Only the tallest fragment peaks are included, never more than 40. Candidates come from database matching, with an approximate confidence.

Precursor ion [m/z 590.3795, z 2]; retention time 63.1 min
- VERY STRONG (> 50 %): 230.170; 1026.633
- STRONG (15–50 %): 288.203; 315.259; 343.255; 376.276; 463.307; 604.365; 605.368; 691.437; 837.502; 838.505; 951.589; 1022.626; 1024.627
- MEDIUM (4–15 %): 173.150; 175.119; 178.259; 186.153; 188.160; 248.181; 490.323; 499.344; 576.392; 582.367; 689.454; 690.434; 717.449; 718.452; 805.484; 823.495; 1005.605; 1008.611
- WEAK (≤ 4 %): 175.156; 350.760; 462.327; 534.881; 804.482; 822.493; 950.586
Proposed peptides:
#1 [TMT6plex]-IAYLGGK[TMT6plex] 65%
Precursor neutral mass: 1178.744 Da
Ions assigned: tag ion at 230.170 | a1 at 315.259 | b1 at 343.255 | y1 at 376.276 | y3 at 490.323 | b4 at 690.434 | b6 at 804.482 | y6 at 837.502

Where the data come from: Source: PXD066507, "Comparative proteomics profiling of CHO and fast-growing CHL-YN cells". Sample organism: Cricetulus griseus. Recorded for this sample: tmt channels: CHO-K1-IgG cells, CHL-YN-IgG cells, lung tissue (triplicates); fraction: 23. The enzyme used for digestion was trypsin. Fragment spectra were generated by HCD and measured on Orbitrap Fusion Lumos.